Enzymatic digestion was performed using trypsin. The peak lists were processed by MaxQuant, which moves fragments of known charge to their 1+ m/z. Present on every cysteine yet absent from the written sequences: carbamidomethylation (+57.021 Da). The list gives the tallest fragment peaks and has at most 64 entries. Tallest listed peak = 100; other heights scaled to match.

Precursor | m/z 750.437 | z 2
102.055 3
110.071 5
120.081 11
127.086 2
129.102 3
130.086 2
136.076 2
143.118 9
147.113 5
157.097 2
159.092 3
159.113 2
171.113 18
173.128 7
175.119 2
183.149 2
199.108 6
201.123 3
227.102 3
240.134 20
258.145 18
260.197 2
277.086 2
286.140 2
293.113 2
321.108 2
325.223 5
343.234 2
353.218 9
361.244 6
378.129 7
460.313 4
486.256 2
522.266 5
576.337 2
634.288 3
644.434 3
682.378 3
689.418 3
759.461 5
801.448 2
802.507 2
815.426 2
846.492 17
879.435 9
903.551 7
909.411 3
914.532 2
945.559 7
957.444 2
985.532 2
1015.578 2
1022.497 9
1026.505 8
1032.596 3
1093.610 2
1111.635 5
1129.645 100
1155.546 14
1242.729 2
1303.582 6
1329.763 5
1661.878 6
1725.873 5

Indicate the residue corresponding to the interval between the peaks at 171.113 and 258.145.
With a residue mass of 87.032, serine (S) matches the gap of 87.032.

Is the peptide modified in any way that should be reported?
None.

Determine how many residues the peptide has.
It has 14 residues.

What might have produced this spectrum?
  AVSIPETLLQSTLK (very high)

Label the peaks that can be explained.
ion	m/z
y10	1129.645
b3-H2O	240.134
b2	171.113
b3	258.145
a2	143.118
b4-H2O	353.218
SI-CO internal	173.128
y8	903.551
PE-CO internal	199.108
y3	361.244
y10-H2O	1111.635
y12	1329.763
y1	147.113
y1-H2O	129.102
y6	689.418
y9	1032.596
Imm-E	102.055
PE internal	227.102
PETLLQ internal	682.378
SI internal	201.123
y3-H2O	343.234
y2	260.197
y11	1242.729
y5	576.337
y1-NH3	130.086
y7	802.507